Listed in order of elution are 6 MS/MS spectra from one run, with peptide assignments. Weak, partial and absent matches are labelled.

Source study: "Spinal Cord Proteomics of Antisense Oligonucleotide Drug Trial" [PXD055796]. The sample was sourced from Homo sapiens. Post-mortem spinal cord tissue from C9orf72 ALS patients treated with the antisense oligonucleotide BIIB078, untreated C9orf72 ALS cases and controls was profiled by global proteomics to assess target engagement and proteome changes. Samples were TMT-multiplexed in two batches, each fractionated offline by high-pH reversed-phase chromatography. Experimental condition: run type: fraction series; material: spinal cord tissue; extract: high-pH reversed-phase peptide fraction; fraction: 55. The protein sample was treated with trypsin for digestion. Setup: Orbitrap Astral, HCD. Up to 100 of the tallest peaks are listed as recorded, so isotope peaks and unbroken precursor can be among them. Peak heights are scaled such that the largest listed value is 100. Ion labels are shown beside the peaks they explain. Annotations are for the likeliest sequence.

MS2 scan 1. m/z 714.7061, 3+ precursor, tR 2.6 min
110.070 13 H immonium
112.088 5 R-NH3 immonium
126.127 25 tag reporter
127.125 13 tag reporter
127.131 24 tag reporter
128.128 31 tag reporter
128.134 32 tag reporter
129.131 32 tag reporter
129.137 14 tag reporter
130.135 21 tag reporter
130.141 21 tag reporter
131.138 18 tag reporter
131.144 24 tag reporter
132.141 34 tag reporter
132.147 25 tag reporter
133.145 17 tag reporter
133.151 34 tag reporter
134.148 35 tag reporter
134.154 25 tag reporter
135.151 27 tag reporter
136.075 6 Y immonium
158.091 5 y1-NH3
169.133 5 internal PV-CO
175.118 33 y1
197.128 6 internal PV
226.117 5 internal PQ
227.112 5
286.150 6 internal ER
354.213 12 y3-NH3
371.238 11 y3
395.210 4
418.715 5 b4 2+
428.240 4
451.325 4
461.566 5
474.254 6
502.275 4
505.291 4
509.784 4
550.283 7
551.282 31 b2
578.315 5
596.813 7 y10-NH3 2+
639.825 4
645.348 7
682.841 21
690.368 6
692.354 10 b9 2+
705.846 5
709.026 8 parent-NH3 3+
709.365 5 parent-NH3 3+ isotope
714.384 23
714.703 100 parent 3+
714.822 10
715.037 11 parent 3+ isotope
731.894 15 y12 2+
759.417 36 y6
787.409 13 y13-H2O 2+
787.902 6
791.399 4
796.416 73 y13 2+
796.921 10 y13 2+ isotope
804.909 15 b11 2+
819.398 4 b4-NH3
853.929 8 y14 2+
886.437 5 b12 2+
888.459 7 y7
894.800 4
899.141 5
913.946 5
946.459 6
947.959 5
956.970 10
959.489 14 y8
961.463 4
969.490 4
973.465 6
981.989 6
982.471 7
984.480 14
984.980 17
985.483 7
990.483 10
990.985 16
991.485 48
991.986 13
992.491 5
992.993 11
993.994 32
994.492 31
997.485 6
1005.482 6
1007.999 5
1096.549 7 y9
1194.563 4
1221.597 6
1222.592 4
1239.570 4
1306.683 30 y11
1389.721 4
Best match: [+304.2071]-MDERPIHAEPQYPVR [99%]
Elemental formula: C88[13C]7H149N25[15N]2O27S
Calculated mass: 2141.1012 Da
Bond coverage: 11 of 14
Protein: Cadherin-2 (CDH2, P19022)
Order taken from the database: P5-I6, P10-Q11, P13-V14

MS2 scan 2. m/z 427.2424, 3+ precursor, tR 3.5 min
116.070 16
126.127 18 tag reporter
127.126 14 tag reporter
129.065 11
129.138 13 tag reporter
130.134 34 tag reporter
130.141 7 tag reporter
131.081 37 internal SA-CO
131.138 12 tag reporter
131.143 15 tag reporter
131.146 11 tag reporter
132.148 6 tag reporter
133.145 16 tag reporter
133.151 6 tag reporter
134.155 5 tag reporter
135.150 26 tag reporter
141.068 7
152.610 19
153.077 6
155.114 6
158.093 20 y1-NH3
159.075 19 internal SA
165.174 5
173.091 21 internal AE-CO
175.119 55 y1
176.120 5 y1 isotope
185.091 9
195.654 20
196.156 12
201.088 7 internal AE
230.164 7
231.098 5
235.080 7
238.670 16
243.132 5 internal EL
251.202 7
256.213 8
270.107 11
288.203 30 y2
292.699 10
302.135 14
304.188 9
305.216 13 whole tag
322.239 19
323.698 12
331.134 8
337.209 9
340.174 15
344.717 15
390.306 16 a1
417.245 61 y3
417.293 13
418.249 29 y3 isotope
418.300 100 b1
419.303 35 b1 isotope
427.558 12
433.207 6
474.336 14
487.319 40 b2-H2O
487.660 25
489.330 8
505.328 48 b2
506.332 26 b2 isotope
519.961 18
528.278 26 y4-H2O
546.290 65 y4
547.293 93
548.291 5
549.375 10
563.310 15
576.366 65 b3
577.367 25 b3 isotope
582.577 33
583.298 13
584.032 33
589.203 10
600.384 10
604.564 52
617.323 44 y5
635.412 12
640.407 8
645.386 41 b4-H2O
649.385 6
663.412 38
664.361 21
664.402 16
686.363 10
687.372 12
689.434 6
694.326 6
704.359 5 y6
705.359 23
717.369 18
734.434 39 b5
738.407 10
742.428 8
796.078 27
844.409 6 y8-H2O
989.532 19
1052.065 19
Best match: [+304.2071]-ISASAEELR [99%]
Elemental formula: C48[13C]7H95N13[15N]2O19
Calculated mass: 1278.7104 Da
Bond coverage: 8 of 8
Protein: Apolipoprotein A-IV (APOA4, P06727)
Order taken from the database: none

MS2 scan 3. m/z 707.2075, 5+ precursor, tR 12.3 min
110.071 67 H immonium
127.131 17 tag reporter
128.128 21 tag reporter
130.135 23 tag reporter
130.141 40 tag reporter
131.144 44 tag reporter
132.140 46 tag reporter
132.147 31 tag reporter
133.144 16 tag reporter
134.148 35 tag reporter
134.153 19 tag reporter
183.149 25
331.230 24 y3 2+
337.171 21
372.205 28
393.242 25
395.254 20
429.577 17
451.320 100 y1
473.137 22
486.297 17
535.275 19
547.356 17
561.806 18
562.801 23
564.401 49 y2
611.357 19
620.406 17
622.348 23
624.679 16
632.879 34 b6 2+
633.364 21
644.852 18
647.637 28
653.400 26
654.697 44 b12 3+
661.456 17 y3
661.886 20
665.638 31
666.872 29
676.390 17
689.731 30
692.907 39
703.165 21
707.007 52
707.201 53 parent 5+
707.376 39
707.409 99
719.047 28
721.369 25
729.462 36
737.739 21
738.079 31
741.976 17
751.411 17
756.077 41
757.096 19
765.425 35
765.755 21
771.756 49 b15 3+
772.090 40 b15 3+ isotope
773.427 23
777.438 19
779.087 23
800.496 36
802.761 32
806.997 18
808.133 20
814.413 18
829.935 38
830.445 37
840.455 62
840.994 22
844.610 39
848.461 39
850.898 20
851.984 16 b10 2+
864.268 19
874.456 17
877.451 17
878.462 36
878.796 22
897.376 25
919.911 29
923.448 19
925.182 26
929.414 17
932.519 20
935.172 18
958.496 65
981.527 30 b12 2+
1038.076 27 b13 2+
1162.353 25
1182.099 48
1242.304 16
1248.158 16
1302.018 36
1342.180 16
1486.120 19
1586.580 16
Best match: [+304.2071]-AMK[+304.2071]PVETHSLQMLHTILSTGSPLK[+304.2071] [90%]
Elemental formula: C139[13C]21H270N34[15N]6O43S2
Calculated mass: 3531.0139 Da
Bond coverage: 8 of 23
Protein: Acetoacetyl-CoA synthetase (AACS, Q86V21)
Order taken from the database: A1-E6, T7-L10, Q11-M12, H14-T15, I16-S21

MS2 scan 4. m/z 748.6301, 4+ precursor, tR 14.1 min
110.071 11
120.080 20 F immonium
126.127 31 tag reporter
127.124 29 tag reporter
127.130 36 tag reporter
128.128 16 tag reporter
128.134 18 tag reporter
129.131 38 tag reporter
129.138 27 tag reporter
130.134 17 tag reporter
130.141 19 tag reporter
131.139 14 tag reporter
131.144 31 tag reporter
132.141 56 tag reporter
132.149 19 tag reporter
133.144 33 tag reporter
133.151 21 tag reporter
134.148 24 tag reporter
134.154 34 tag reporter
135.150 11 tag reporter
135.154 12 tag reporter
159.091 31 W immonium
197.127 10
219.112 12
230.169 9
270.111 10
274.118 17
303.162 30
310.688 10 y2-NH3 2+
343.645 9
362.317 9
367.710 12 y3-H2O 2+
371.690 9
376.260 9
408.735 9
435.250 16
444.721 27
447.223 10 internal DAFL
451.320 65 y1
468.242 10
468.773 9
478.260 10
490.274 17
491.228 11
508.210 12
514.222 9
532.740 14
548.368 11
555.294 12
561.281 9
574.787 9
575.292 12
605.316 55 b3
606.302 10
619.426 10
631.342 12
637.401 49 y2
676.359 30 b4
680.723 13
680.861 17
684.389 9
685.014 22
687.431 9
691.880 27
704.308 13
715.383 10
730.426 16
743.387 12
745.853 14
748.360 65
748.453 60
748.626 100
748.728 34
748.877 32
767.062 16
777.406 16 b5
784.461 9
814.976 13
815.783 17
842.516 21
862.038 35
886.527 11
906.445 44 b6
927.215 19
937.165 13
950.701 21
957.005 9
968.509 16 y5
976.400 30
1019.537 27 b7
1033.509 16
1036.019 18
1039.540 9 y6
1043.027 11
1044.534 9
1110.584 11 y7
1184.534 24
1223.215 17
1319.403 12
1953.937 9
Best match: [+304.2071]-GQDATELESSDAFLLAADTDWK[+304.2071] [90%]
Elemental formula: C119[13C]14H205N27[15N]4O46
Calculated mass: 2990.5006 Da
Bond coverage: 10 of 21
Order taken from the database: G1-D3, E8-L15, D18-D20

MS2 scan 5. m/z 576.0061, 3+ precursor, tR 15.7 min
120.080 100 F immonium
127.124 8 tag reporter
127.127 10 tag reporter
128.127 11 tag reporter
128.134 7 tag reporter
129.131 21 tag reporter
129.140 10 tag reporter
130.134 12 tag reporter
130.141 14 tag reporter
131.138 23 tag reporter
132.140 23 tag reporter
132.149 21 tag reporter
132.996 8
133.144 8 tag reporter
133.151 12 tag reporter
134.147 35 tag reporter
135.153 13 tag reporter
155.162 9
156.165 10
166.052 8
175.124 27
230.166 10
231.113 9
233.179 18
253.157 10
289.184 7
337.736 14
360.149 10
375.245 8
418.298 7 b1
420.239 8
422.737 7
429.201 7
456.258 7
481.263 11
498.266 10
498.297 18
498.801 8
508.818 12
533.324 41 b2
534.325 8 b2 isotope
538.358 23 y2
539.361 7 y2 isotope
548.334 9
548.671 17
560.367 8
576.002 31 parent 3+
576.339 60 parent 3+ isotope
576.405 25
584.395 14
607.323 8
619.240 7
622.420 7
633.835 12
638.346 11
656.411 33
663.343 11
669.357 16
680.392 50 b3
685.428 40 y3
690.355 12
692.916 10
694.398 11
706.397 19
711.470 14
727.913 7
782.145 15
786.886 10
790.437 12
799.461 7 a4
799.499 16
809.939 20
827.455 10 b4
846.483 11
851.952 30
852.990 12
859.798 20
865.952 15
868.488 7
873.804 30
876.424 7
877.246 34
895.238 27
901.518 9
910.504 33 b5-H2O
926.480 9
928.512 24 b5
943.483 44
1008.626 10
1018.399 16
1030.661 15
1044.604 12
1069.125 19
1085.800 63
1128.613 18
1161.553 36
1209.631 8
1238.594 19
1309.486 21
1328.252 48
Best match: [+304.2071]-LDFFTIFSK[+304.2071] [99%]
Elemental formula: C72[13C]14H130N12[15N]4O20
Calculated mass: 1724.9998 Da
Bond coverage: 7 of 8
Protein: Signal recognition particle receptor subunit alpha (SRPRA, P08240)
Order taken from the database: S8-K9

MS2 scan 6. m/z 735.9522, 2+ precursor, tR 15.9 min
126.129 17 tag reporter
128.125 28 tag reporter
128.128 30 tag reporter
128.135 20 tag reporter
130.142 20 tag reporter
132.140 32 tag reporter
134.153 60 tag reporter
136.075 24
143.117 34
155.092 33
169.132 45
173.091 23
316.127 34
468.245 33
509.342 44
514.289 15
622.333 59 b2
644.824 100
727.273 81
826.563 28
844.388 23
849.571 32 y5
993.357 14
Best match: [+304.2071]-WMLTLAK[+304.2071] [60%]